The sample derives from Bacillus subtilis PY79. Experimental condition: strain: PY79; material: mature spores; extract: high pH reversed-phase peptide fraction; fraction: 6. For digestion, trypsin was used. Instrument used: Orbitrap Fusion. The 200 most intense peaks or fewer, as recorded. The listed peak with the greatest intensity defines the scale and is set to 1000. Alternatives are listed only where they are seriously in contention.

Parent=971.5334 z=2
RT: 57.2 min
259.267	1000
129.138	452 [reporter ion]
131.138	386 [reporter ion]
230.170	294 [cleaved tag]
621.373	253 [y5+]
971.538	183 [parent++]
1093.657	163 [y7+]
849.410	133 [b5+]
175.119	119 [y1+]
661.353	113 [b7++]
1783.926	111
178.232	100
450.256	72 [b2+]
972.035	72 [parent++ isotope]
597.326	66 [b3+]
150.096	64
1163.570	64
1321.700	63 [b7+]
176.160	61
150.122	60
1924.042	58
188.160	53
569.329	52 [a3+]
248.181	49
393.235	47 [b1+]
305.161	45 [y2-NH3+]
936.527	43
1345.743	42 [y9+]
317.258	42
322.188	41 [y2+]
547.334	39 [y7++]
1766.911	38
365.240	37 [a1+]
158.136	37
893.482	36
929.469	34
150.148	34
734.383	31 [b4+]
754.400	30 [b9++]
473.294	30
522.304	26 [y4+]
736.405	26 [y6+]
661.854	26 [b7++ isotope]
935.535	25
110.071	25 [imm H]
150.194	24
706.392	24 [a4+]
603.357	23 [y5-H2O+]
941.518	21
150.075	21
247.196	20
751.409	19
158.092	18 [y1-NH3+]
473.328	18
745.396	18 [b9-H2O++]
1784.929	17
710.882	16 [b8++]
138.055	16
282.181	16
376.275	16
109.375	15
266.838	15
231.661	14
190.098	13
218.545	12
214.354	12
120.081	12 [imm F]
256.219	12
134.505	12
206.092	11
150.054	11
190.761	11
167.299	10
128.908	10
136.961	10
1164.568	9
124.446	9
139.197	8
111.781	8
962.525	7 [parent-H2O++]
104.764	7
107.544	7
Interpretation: [+229.1629]-YGFHDK[+229.1629]DVSIFR, high, 99%
Formula: C85[13C]8H138N20[15N]2O23
Error: +0.4 ppm
Explained intensity: 56%
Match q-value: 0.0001
Residues whose order the peaks leave open: none